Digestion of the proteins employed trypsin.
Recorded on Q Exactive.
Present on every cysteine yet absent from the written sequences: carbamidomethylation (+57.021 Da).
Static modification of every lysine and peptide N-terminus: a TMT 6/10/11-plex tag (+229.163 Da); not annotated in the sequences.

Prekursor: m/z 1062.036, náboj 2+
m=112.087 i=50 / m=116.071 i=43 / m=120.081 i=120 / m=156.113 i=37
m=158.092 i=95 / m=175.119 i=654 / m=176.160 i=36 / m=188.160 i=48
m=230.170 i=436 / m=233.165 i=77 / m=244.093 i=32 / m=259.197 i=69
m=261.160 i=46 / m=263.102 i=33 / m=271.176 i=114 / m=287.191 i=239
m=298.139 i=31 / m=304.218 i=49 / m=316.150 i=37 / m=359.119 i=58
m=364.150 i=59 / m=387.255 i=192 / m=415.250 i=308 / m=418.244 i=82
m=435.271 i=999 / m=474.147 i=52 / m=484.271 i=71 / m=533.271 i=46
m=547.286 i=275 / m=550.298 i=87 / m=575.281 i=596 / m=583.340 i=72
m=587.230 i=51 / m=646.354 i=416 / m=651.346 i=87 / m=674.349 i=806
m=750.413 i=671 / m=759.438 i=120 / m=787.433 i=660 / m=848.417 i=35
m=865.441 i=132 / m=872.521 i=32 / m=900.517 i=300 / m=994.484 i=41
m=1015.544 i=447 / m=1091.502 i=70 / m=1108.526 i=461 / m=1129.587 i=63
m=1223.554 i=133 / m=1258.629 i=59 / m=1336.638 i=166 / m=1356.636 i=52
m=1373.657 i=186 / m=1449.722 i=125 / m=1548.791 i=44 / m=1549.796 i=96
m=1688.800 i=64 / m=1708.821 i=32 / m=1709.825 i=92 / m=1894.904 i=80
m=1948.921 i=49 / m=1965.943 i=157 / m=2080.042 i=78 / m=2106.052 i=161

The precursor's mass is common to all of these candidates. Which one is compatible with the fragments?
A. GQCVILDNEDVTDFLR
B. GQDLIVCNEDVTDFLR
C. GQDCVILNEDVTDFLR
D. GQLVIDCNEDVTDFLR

Option A. Ion types: b and y; matched: 24 for A, 17 for B, 17 for C and 17 for D.

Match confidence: 0.99
Fragment matches:
112.087	immonium R-NH3
120.081	immonium F
158.092	y1-NH3
175.119	y1
230.170	whole tag
233.165	int(FL-CO)
244.093	int(NE)
259.197	a1
261.160	int(FL)
263.102	int(DF)
271.176	y2-NH3
287.191	b1
298.139	int(DVT-H2O)
316.150	int(DVT)
359.119	int(DNE)
364.150	int(TDF)
387.255	a2
415.250	b2
418.244	y3-NH3
435.271	y3
474.147	int(DNED)
533.271	y4-NH3
547.286	a3
550.298	y4
575.281	b3
646.354	a4
651.346	y5
674.349	b4
750.413	y6
759.438	a5
787.433	b5
848.417	y7-NH3
865.441	y7
872.521	a6
900.517	b6
994.484	y8
1015.544	b7
1091.502	y9-NH3
1108.526	y9
1129.587	b8
1223.554	y10
1258.629	b9
1336.638	y11
1356.636	b10-NH3
1373.657	b10
1449.722	y12
1548.791	y13
1688.800	b13
1708.821	y14